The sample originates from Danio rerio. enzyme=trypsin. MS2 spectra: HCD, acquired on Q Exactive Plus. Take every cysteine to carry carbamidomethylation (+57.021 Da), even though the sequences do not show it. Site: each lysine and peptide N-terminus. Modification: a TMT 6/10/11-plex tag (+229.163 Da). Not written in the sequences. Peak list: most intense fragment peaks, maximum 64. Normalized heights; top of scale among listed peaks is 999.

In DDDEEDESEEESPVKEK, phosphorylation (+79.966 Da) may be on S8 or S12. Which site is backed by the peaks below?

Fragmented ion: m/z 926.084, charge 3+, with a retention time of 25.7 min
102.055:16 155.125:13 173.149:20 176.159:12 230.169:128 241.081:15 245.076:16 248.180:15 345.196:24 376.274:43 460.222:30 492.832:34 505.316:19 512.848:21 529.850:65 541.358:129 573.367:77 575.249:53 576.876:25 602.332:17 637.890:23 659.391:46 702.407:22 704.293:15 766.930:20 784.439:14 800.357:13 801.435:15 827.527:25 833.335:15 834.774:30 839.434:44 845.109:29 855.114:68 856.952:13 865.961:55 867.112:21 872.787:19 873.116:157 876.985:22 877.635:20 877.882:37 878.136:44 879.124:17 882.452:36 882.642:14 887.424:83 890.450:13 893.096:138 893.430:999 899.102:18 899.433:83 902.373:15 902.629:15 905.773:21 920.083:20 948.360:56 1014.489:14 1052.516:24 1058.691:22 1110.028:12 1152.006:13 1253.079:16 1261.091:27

S8 is the modified position, so the peptide reads DDDEEDES[+79.9663]EEESPVKEK. The ion evidence from y6^2+ at 573.367, y7^2+ at 637.890 and y8^2+ at 702.407 matches a modified S8 and not a modification on S12.

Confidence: firm
Peak assignments:
mz,ion
102.055,Imm-E
230.169,intact tag
245.076,int(DE)
345.196,b1
376.274,y1
460.222,b2
505.316,y2
529.850,y5^2+
573.367,y6^2+
575.249,b3
637.890,y7^2+
702.407,y8^2+
704.293,b4
766.930,y9^2+
801.435,y10-H3PO4^2+
833.335,b5
865.961,y11-H3PO4^2+
893.430,precursor-H3PO4^3+
920.083,precursor-H2O^3+
948.360,b6
1052.516,y14-H3PO4^2+
1058.691,y5
1110.028,y15-H3PO4^2+
1152.006,b16-H3PO4^2+